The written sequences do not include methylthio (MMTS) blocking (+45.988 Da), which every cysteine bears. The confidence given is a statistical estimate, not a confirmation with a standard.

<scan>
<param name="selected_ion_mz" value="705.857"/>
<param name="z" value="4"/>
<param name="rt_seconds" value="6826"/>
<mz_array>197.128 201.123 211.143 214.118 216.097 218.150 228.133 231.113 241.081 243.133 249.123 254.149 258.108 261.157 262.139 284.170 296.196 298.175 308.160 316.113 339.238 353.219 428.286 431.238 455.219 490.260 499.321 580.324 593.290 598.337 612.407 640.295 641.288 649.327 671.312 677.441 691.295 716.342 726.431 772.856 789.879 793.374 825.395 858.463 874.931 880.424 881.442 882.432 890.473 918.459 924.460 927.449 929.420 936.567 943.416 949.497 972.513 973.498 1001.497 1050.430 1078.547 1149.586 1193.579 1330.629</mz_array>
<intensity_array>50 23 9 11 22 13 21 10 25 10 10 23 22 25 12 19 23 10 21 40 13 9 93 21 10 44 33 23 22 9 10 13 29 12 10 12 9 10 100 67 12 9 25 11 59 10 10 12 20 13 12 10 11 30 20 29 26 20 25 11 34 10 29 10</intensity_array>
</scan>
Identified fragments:
284.170: y2 +HK
431.238: y3 +F
726.431: y6 +PVV
936.567: y8 +PL
455.219: b4
641.288: b5 +W
308.160: b3-H2O
298.175: a3
Rank 1: [Gln->pyro-Glu]-QTIEWENKYSAHNYHPLPVVFHK
Reliability: good
Chemical formula: C133H186N34O35
Calculated mass: 2819.3820 Da
Matched intensity: 17%
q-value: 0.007
From protein: Ornithine aminotransferase (CAR2, P07991)
Measured neutral mass: 2819.399 Da

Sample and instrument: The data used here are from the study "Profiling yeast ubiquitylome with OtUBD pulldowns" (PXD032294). Taxon: Saccharomyces cerevisiae. The protease used was trypsin. Measured on Q Exactive.